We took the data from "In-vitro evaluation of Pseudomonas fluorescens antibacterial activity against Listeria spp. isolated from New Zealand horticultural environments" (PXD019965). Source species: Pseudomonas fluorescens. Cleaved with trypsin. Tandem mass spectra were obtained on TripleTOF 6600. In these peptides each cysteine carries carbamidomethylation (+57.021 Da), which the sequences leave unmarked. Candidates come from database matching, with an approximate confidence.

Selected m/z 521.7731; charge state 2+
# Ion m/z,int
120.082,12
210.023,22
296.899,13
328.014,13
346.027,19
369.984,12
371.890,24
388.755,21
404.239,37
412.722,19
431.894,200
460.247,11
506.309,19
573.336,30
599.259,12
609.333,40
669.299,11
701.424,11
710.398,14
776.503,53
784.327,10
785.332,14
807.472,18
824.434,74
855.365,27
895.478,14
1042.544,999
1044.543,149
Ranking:
1. FAGGHEVGIR - probable, 85%
Modified residues: none; Mass error: -3.8 ppm; Intensity explained: 62%; Precursor neutral mass: 1041.532 Da
Annotation: 120.082 -> Imm-F, 412.722 -> y8^2+, 573.336 -> y5, 599.259 -> b6, 710.398 -> y6, 824.434 -> y8, 895.478 -> y9, 1042.544 -> p